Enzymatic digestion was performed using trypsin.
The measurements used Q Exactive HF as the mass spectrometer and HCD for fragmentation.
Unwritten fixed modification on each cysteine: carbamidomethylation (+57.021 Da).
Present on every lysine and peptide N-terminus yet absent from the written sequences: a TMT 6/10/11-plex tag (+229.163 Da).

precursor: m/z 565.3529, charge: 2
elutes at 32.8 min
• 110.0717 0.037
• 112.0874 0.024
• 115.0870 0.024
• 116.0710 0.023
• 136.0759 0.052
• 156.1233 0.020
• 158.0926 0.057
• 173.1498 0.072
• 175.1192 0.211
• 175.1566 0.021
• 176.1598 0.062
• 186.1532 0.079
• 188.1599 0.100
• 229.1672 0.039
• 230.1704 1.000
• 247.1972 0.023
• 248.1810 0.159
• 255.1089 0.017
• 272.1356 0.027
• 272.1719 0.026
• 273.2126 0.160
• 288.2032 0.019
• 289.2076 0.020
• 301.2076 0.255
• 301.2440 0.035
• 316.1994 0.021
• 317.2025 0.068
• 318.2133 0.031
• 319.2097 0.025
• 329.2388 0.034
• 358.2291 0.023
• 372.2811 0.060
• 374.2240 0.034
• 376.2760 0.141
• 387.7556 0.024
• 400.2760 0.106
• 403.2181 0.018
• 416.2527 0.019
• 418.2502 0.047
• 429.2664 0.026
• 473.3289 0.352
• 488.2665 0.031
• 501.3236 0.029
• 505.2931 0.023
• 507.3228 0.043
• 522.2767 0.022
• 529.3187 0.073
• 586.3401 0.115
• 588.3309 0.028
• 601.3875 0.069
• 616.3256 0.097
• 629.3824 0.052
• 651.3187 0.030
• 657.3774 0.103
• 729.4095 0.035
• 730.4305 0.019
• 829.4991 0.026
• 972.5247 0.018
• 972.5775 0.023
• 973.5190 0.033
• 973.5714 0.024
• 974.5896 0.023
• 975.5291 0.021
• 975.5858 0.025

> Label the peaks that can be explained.
y1	376.2760
y2	473.3289
y4	601.3875
y5	730.4305
y6	829.4991
b1	301.2076
b2	400.2760
b3	529.3187
b4	586.3401
b5	657.3774
a1	273.2126
a2	372.2811
a3	501.3236
a5	629.3824
cleaved tag	230.1704

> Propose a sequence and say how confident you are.
AVEGAPK
How sure: 99%

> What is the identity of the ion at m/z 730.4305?
The identity of the m/z 730.4305 peak is y5: the last 5 residues (EGAPK), charge 1+.